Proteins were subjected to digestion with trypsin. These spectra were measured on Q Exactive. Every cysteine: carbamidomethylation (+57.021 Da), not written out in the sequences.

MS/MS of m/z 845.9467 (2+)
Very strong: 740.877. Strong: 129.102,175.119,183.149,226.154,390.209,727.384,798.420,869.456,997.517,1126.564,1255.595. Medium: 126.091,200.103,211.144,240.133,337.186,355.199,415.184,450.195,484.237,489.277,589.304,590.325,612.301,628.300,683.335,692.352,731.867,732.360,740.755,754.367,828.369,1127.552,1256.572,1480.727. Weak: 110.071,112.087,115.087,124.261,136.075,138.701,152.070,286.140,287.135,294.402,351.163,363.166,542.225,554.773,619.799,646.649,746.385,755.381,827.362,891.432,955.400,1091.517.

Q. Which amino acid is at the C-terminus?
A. Arginine (R).

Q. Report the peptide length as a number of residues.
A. 15 residues long.

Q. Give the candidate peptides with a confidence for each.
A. PIPKEEQAAHTVSQR, 0.99

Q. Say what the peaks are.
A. 110.071: imm(H) | 112.087: imm(R-NH3) | 175.119: y1+ | 183.149: a2+ | 200.103: internal QA | 211.144: b2+ | 226.154: internal PK | 337.186: internal PKE-H2O | 355.199: internal PKE | 390.209: y3+ | 484.237: internal PKEE | 489.277: y4+ | 554.773: y10-H2O++ | 590.325: y5+ | 612.301: internal PKEEQ | 628.300: y11++ | 683.335: internal PKEEQA | 692.352: y12++ | 727.384: y6+ | 731.867: y13-H2O++ | 732.360: y13-NH3++ | 740.877: y13++ | 798.420: y7+ | 869.456: y8+ | 997.517: y9+ | 1126.564: y10+ | 1255.595: y11+